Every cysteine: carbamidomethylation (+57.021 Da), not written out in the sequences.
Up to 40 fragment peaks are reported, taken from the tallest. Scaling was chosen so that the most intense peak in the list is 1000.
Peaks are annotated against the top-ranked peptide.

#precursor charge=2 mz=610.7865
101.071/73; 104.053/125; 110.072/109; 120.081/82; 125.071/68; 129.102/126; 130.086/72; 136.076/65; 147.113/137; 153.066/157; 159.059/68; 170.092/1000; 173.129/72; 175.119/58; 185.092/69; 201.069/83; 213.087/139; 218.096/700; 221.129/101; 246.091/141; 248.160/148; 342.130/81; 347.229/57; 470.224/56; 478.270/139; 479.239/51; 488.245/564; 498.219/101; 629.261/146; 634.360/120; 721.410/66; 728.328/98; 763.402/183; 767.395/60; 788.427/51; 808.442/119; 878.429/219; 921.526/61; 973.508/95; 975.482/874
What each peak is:
147.113: y1
248.160: y2
347.229: y3
478.270: y4
634.360: y6
763.402: y7
878.429: y8
975.482: y9
488.245: y9(2+)
246.091: b2
129.102: y1-H2O
130.086: y1-NH3
479.239: y9-H2O(2+)
218.096: a2
185.092: int(PD-CO)
213.087: int(PD)
342.130: int(PDE)
498.219: int(PDEGV)
629.261: int(PDEGVM)
104.053: imm M
Best hit: NMPDEGVMVTK
Confidence: secure, 99%
Theoretical neutral mass: 1219.5577 Da
Mass error: +0.6 ppm
Matched intensity: 62%
Bond coverage: 8 of 10
Protein's organism: Homo sapiens

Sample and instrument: The sample was prepared from Homo sapiens. Conditions of this sample: material: saliva; clinical group: healthy; fraction: 8. For these spectra the fragmentation method was HCD.